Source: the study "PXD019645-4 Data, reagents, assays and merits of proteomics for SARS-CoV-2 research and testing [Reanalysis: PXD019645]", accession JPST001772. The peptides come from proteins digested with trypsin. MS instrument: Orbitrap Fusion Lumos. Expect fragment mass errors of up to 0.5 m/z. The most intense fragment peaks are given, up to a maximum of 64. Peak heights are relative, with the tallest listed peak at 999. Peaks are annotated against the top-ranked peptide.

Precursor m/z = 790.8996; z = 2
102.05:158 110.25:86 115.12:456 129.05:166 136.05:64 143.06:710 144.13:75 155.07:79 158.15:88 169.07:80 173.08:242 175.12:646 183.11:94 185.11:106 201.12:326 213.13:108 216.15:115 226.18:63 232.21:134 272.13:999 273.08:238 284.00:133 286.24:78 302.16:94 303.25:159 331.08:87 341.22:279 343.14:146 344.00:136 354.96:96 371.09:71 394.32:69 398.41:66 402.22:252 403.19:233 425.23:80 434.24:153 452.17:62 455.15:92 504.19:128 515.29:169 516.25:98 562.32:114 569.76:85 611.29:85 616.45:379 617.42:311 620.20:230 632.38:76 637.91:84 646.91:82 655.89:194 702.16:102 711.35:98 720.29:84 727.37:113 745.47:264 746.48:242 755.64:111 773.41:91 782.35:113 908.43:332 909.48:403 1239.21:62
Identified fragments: 175.12 y1 +R; 303.25 y2 +K; 402.22 y3 +V; 515.29 y4 +L; 616.45 y5 +T; 745.47 y6 +E; 908.43 y7 +Y; 755.64 y13^2; 143.06 b2 +AA; 272.13 b3 +E; 343.14 b4 +A; 158.15 y1-17; 286.24 y2-17; 727.37 y6-18; 115.12 a2; 136.05 Imm-Y
Candidate: AAEATNDYETLVKR
Conf.: firm, 99%
Could also be: none found
PTMs: none | Elemental formula: C67H109N19O25 | Calculated monoisotopic mass: 1579.7842 Da | Precursor error: +0.3 ppm | Cleavages seen: 11 of 13 | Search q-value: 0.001